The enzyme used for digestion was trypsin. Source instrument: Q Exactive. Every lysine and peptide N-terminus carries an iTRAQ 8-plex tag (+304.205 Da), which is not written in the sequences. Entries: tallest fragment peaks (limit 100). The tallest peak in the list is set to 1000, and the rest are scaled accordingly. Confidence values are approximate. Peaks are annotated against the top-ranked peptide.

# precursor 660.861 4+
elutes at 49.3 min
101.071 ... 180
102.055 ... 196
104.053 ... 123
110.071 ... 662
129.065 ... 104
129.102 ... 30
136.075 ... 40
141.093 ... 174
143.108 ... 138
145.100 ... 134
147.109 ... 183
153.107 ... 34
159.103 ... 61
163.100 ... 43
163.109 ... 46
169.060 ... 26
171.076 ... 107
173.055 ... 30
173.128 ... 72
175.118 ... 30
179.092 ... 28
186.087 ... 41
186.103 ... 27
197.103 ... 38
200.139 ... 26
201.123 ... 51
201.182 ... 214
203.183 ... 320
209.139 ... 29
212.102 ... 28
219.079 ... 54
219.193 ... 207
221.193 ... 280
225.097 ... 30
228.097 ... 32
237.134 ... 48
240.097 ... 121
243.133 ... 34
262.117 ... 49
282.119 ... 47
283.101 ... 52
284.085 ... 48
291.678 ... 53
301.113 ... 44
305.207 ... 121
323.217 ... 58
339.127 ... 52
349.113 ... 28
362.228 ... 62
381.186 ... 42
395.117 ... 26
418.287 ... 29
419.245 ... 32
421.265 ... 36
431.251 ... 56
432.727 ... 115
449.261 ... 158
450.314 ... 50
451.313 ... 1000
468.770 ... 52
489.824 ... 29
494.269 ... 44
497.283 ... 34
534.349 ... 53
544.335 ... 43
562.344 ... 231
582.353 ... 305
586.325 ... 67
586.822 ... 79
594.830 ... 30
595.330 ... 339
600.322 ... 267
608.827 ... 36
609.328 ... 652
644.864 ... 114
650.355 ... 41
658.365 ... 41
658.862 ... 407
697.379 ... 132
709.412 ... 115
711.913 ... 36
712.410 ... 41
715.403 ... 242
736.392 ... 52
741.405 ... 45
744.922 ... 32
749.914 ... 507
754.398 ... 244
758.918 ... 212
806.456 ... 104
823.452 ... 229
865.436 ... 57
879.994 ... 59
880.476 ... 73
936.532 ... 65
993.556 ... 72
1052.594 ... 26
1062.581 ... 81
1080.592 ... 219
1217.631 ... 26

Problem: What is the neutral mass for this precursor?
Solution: 2639.415 Da, the result of (m/z minus 1.00728) times 4.

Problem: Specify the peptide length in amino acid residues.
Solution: The peptide has 19 residues.

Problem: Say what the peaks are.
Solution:
- 451.313: y1+
- 582.353: y2+
- 291.678: y2++
- 697.379: y3+
- 754.398: y4+
- 362.228: b1+
- 449.261: b2+
- 562.344: b3+
- 709.412: b4+
- 823.452: b5+
- 936.532: b6+
- 993.556: b7+
- 1080.592: b8+
- 1217.631: b9+
- 609.328: b9++
- 658.862: b10++
- 715.403: b11++
- 758.918: b12++
- 736.392: y4-H2O+
- 865.436: y5-NH3+
- 431.251: b2-H2O+
- 544.335: b3-H2O+
- 1062.581: b8-H2O+
- 600.322: b9-H2O++
- 650.355: b10-NH3++
- 749.914: b12-H2O++
- 806.456: b13-H2O++
- 421.265: a2+
- 534.349: a3+
- 1052.594: a8+
- 173.055: int(GN(deam))
- 173.128: int(SI-CO)
- 186.087: int(QG)
- 197.103: int(SH-CO)
- 201.123: int(SI)
- 209.139: int(HV-CO)
- 225.097: int(SH)
- 237.134: int(HV)
- 243.133: int(LE)
- 262.117: int(FN)
- 282.119: int(GSH)
- 301.113: int(QGN(deam))
- 381.186: int(GSHV)
- 101.071: imm Q
- 102.055: imm E
- 104.053: imm M
- 110.071: imm H

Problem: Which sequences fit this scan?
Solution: GSIFNLGSHVLSLEQGN(deam)MK
ID confidence: near certain, 99%